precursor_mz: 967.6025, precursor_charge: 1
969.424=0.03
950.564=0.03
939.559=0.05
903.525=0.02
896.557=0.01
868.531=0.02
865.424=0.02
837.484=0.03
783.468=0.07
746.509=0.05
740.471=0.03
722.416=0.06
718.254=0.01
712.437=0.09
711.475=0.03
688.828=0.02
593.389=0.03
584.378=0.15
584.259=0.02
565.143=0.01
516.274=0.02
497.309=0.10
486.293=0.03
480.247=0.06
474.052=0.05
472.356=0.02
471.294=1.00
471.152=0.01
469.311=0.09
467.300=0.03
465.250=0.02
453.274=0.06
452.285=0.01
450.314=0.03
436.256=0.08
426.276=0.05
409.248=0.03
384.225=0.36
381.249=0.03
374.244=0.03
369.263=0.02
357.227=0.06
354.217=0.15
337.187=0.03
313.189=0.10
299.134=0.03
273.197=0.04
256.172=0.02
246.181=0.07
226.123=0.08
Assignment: ALAQIPQKV (99%)
Calculated monoisotopic mass: 966.5862 Da
Matched intensity: 71%
Cleavages seen: 7 of 8
Precursor neutral mass: 966.595 Da
Residues whose order the peaks leave open: K8-V9
Explained peaks:
226.123 → int(PQ)
246.181 → y2
313.189 → int(LAQ)
354.217 → int(PQK)
374.244 → y3
384.225 → b4
426.276 → int(LAQI)
467.300 → int(IPQK)
469.311 → a5
471.294 → y4
497.309 → b5
584.378 → y5
712.437 → y6
722.416 → b7
783.468 → y7
896.557 → y8
950.564 → parent-NH3

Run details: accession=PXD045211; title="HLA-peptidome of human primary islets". The analysed material came from Homo sapiens. Islets lysed by bead beating in IGEPAL buffer; HLA-I complexes immunoprecipitated with W6/32 beads, peptides acid-eluted, 5 kDa filtered, C18 cleaned; nanoElute Aurora C18 60 min gradient on timsTOF SCP, DDA-PASEF. The sample: material: pancreatic islets; clinical group: non-diabetic donor; treatment: none (untreated); extract: HLA class I-bound peptides (W6/32 immunoprecipitation). Peptides analyzed as is, no protease digest. Mass spectrometer used: timsTOF SCP.